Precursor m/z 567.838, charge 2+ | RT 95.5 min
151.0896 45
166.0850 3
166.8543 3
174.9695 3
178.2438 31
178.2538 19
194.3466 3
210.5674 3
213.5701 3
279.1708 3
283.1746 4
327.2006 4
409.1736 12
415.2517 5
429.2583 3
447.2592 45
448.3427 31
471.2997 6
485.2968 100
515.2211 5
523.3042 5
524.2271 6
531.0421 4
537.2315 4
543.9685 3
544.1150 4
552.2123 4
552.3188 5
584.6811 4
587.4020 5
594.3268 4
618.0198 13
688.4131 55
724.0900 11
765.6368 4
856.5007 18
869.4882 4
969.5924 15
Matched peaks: y1 166.0850, y2 279.1708, y4 447.2592, y5 594.3268, b6 688.4131, b8 856.5007, b9 969.5924, b9++ 485.2968
Ranking:
1. RLASLFPALF [90%]
Calculated mass: 1133.6597 Da; Protein: Multiple inositol polyphosphate phosphatase 1 (MINPP1, Q9UNW1); Protein positions: 160-169; Species: Homo sapiens; Measured neutral mass: 1133.661 Da; Order not fixed by the main ion series: R1-L5, P7-A8

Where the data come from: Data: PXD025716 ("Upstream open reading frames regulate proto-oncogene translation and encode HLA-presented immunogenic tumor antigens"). The sample material stems from Homo sapiens. Experimental condition: material: CD34-enriched hematopoietic progenitor cells from mobilized blood; clinical group: benign (no hematological malignancy); extract: HLA class I peptides (W6/32 immunoaffinity); method: nano-LC-MS/MS, Orbitrap Fusion Lumos, CID, positive. No protease was added before measurement. The technique used to fragment the peptides was CID.